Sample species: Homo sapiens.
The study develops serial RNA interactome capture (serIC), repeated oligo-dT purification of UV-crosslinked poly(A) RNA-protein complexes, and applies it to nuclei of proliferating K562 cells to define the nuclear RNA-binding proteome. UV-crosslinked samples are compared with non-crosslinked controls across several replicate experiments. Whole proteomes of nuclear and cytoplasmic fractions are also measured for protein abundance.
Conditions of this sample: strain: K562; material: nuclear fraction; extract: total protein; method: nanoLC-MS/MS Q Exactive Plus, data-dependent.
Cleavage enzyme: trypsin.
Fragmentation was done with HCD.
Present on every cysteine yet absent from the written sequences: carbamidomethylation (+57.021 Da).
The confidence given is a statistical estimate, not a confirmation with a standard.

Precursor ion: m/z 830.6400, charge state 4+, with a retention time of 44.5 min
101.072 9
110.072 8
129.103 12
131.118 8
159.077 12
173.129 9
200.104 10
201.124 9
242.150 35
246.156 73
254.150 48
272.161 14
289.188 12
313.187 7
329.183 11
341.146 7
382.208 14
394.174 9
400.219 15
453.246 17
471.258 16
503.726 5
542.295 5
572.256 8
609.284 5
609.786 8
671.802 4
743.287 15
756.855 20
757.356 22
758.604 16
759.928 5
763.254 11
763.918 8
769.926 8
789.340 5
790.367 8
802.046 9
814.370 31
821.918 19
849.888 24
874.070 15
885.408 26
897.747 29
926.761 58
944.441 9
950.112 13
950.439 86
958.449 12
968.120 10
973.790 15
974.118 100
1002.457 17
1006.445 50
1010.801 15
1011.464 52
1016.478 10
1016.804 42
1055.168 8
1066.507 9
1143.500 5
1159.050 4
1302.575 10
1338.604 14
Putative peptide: ASIQAASAESSGQKSFAAN[+0.9840]GIQAHPESSTGSDAR (prob. 0.98)
Modifications: deamidation on N19; Elemental formula: C135H215N43O55; Theoretical neutral mass: 3318.5349 Da; Matched intensity: 73%; From protein: Deoxynucleotidyltransferase terminal-interacting protein 2 (DNTTIP2, Q5QJE6); Observed mass: 3318.531 Da; Order taken from the database: A1-S2, E9-S10, G12-Q13, S15-F16, G20-I21, Q22-A23, P25-D32, A33-R34
Peak annotations:
- 974.118: y30 3+
- 950.439: y29 3+
- 246.156: y2
- 926.761: y28 3+
- 1006.445: y10
- 254.150: b3-H2O
- 1016.804: y31 3+
- 242.150: internal-IQ
- 814.370: y16 2+
- 897.747: y27 3+
- 885.408: y18 2+
- 849.888: y17 2+
- 757.356: y15 2+ 13C
- 756.855: y15 2+
- 1002.457: y20 2+
- 453.246: b5-H2O
- 471.258: b5
- 400.219: b4
- 874.070: y26 3+
- 382.208: b4-H2O
- 272.161: b3
- 159.077: b2
- 329.183: internal-SIQ
- 200.104: internal-QA
- 101.072: imm(Q)
- 201.124: internal-SI
- 802.046: y24 3+
- 173.129: internal-SI-CO
- 1066.507: y21 2+
- 110.072: imm(H)
- 572.256: y11 2+
- 313.187: internal-IQA
- 1143.500: y11
- 542.295: b6
- 503.726: y10 2+
- 671.802: y13 2+
- 1159.050: y23 2+